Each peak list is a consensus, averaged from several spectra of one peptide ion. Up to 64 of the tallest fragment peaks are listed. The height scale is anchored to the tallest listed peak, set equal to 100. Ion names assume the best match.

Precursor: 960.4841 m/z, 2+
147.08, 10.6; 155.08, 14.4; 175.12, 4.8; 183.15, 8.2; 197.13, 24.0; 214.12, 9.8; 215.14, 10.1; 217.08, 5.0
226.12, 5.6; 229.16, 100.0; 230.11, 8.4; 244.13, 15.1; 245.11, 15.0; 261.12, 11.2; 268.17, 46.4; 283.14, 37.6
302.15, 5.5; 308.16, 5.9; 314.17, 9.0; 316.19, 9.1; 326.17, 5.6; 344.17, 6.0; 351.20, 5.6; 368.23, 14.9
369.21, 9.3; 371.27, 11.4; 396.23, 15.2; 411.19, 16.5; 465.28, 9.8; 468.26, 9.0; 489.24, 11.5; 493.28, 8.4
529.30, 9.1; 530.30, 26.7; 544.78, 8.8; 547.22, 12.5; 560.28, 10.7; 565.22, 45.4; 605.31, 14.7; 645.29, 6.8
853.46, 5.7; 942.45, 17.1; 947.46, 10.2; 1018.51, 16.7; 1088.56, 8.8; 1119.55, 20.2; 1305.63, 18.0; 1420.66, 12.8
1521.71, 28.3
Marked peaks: 147.08 (y1 +Q), 468.26 (y4 +HAI), 605.31 (y5 +H), 947.46 (y8 +ENV), 1018.51 (y9 +A), 1119.55 (y10 +T), 560.28 (y10++), 1305.63 (y11 +W), 1420.66 (y12 +D), 1521.71 (y13 +T), 215.14 (b2 +LT), 314.17 (y3-NH3), 197.13 (b2-H2O), 268.17 (b3-H2O)
What it could be: {"LTAITDWTAENVHHAIQ": "secure"}
PTMs: none
Molecular formula: C85H130N24O27
Explained intensity: 32%
Cleavages seen: 10 of 16

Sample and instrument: This sample is of Escherichia coli origin. Ion dissociation was performed by HCD.